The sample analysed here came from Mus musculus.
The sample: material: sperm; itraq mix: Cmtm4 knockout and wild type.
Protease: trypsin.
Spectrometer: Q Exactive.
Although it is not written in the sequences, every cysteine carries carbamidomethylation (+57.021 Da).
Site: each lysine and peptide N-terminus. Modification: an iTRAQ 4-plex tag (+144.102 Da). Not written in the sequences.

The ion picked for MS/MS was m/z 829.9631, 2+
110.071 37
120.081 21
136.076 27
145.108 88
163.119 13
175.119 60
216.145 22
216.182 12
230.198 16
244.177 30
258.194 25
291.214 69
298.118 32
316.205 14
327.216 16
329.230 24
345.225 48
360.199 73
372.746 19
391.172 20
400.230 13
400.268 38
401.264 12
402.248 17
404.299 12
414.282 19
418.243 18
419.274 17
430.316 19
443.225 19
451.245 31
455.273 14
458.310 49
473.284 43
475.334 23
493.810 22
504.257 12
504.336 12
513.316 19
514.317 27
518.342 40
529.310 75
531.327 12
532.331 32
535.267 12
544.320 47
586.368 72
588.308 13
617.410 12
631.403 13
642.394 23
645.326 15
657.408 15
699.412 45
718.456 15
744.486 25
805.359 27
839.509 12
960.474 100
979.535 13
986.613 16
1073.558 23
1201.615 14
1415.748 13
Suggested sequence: VTLQIPTSSLDANR
Conf.: very strong, 99%
Modified residues: only the fixed ones; Elemental formula: C68[13C]3H123N20[15N]O24; Monoisotopic mass: 1657.9121 Da; Mass error: -0.3 ppm; Share of listed intensity explained: 35%; Bond coverage: 8 of 13; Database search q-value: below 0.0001; Source protein: Kinesin family member 13B (Kif13b, A0A286YCV9); Position in protein: 715-728; Taxon: Mus musculus; Measured neutral mass: 1657.912 Da
Fragment assignments: y1 = 175.119 | y3 = 360.199 | y5 = 588.308 | y9 = 960.474 | y10 = 1073.558 | y11 = 1201.615 | y13 = 1415.748 | b1 = 244.177 | b2 = 345.225 | b3 = 458.310 | b4 = 586.368 | b2-H2O = 327.216 | a1 = 216.182 | a3 = 430.316 | whole tag = 145.108